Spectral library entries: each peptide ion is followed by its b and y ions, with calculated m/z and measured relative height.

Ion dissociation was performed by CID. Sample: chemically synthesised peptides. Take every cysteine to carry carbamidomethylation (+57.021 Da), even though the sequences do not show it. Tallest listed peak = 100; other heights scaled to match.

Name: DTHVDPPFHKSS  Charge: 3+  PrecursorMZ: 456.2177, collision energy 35
(351.682 2) y6^2+
(354.141 2) b3
(381.674 2) b7^2+
(400.208 100) y7^2+
(507.256 1) y9^2+
(568.236 51) b5
(575.786 1) y10^2+
(631.302 2) b11^2+

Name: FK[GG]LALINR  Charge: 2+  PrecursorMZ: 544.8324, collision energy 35
(175.119 2) y1
(289.162 11) y2
(390.214 26) b2
(402.246 17) y3
(471.298 11) y7^2+
(503.298 22) b3
(515.330 20) y4
(574.335 9) b4
(586.367 48) y5
(687.419 9) b5
(699.451 100) y6
(800.503 9) b6
(914.546 2) b7

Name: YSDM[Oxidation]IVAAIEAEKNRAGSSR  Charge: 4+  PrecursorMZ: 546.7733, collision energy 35
(175.119 1) y1
(251.103 8) b2
(292.498 1) y8^3+
(359.192 3) y10^3+
(366.130 2) b3
(374.196 3) y7^2+
(402.206 3) y11^3+
(438.244 5) y8^2+
(439.901 4) y12^3+
(463.580 8) y13^3+
(477.242 1) y5
(487.259 16) y14^3+
(502.765 8) y9^2+
(513.165 3) b4
(520.281 38) y15^3+
(538.284 35) y10^2+
(557.976 12) y16^3+
(593.630 4) b16^3+
(602.805 10) y11^2+
(606.988 22) y17^3+
(612.637 1) b17^3+
(626.249 4) b5
(633.343 2) y6
(641.647 1) b18^3+
(645.330 99) y18^3+
(659.347 12) y12^2+
(670.658 1) b19^3+
(674.341 100) y19^3+
(694.866 11) y13^2+
(719.350 1) b13^2+
(725.317 2) b6
(730.384 28) y14^2+
(779.918 18) y15^2+
(796.355 2) b7
(836.460 12) y16^2+
(867.392 5) b8

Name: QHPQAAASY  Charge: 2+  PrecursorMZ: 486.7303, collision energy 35
(182.081 56) y1
(266.125 3) b2
(269.113 87) y2
(317.159 2) b6^2+
(340.150 22) y3
(352.677 7) b7^2+
(363.178 1) b3
(396.193 41) b8^2+
(411.187 7) y4
(422.701 2) y8^2+
(562.273 10) b5
(633.310 38) b6
(704.347 100) b7
(707.336 8) y7
(791.379 61) b8